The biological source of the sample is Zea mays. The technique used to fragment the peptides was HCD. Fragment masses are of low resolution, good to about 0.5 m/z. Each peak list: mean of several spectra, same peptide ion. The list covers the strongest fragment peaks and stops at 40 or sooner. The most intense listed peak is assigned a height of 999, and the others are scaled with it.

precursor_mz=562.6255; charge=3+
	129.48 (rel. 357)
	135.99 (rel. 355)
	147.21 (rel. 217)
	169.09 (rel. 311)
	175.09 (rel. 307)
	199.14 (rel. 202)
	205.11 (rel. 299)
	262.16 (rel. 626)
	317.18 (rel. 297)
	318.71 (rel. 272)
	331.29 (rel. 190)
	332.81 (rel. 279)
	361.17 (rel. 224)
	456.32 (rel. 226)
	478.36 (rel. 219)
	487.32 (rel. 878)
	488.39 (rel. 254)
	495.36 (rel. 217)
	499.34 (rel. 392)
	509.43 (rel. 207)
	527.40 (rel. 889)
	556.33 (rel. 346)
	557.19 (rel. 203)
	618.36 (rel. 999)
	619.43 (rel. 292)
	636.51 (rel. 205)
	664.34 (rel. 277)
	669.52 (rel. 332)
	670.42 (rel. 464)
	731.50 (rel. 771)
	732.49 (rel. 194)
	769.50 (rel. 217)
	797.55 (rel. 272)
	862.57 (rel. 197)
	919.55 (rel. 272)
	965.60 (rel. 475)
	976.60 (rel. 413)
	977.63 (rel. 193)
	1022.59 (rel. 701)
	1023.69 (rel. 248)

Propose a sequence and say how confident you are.
RGGNAAHGPAQIFSFR
P(correct): 0.99

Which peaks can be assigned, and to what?
* 175.09 = y1
* 205.11 = y3++
* 556.33 = y4
* 669.52 = y5
* 797.55 = y6
* 965.60 = y8
* 1022.59 = y9
* 135.99 = b3++
* 456.32 = b5
* 527.40 = b6
* 664.34 = b7
* 332.81 = b7++
* 361.17 = b8++
* 509.43 = b11++ or b6-H2O
* 1023.69 = y9 iso1

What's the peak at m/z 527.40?
The signal at m/z 527.40 is annotated b6: the first 6 residues (RGGNAA), charge 1+.

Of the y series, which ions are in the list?
y1, y3, y4, y5, y6, y8 and y9.

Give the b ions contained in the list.
b3, b5, b6, b7 and b8.